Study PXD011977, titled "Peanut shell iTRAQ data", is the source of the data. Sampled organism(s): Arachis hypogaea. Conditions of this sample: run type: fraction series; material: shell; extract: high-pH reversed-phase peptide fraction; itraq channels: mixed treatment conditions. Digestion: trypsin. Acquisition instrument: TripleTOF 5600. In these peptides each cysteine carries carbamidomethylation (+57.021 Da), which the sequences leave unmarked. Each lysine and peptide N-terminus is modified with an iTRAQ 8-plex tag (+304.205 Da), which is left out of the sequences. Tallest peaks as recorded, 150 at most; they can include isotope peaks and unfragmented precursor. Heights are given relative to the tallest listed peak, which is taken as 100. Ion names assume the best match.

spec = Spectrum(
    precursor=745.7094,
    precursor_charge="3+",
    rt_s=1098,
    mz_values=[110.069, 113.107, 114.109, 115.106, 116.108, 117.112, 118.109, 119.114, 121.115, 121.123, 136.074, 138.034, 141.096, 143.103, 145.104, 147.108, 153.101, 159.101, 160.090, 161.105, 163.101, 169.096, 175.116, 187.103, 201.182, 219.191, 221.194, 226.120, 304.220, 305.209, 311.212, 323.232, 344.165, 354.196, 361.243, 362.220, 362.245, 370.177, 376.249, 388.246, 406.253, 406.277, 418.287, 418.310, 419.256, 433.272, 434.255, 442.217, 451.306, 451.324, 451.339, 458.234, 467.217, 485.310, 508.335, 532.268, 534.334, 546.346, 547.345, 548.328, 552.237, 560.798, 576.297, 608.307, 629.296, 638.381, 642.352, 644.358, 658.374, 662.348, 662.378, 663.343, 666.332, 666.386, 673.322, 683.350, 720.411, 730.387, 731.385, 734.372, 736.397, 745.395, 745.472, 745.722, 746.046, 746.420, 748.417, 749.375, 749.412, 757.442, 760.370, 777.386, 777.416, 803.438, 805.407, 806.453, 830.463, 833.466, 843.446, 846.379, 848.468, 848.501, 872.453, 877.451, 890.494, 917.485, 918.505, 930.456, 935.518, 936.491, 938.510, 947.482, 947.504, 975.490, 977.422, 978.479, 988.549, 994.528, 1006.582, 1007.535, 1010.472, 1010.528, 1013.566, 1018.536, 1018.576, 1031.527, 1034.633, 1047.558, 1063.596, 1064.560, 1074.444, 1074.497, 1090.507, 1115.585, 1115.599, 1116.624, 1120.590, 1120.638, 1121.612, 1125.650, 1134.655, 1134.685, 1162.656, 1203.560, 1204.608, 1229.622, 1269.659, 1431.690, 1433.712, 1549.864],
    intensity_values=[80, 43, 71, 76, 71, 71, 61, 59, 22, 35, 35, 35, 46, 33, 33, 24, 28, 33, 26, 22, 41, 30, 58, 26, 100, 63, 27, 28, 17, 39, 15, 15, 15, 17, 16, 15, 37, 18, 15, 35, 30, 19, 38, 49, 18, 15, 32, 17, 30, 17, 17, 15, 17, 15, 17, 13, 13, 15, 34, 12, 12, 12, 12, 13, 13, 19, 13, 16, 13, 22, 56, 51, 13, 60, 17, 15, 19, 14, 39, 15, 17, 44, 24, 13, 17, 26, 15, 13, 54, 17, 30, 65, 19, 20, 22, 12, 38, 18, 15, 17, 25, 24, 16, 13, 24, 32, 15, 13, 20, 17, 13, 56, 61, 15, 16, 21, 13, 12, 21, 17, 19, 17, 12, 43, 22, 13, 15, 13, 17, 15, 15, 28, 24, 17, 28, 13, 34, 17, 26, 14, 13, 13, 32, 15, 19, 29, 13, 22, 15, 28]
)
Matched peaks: y1 (175.116); y6 (663.343); y7 (777.386); y9 (947.482); y10 (1018.536); y11 (1115.585); y13 (1229.622); b2 (547.345); b3 (662.378); b4 (749.412); b5 (848.468); b6 (935.518); b9 (1120.590); y4-NH3 (458.234); y7-NH3 (760.370); y8-H2O (872.453); y9-NH3 (930.456); b3-H2O (644.358); b4-H2O (731.385); b5-H2O (830.463); b6-H2O (917.485); p^3 (745.722); internal GPA (226.120); reporter (113.107); reporter (114.109); reporter (115.106); reporter (116.108); reporter (117.112); reporter (118.109); reporter (119.114); reporter (121.115); reporter (121.123)
Best hit: LEDSVSAGGPAGLNSTNVSR (very likely, 95%)
Formula: C85[13C]7H155N28[15N]O35
Measured neutral mass: 2234.106 Da
Residues whose order the peaks leave open: L1-E2, G12-L13, S15-S19